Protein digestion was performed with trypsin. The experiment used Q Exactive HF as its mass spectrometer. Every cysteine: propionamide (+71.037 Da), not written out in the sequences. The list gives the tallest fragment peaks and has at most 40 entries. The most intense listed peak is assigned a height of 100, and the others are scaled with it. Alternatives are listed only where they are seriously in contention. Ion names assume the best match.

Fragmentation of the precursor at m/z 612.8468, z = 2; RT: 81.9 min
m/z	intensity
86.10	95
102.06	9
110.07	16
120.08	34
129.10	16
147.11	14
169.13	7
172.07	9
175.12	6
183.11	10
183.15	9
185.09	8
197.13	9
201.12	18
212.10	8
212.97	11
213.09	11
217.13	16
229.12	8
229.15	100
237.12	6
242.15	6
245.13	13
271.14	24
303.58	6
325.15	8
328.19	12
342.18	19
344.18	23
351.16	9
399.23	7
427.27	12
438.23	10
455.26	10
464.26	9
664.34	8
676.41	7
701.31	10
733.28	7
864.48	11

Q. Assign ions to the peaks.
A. y2 +PL = 229.15 | y3 +D = 344.18 | b2 +NG = 172.07 | b3 +V = 271.14 | b4 +A = 342.18 | b5 +I = 455.26 | b4-NH3 = 325.15 | b5-NH3 = 438.23 | b9-NH3 = 864.48 | a5 = 427.27 | internal DP-CO = 185.09 | internal DI-CO = 201.12 | internal DP = 213.09 | internal DI = 229.12 | internal IVD = 328.19 | immonium L/I = 86.10

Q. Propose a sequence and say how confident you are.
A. NGVAIVDIVDPL (confidence 0.99)

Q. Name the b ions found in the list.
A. b2, b3, b4 and b5.

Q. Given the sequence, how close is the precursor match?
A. The calculated value is m/z 612.8454, and the resulting error is +2.4 ppm.

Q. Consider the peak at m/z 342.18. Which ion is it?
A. Peak at m/z 342.18, assigned b4: the first 4 residues (NGVA), charge 1+.

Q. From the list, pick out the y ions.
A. y2 and y3.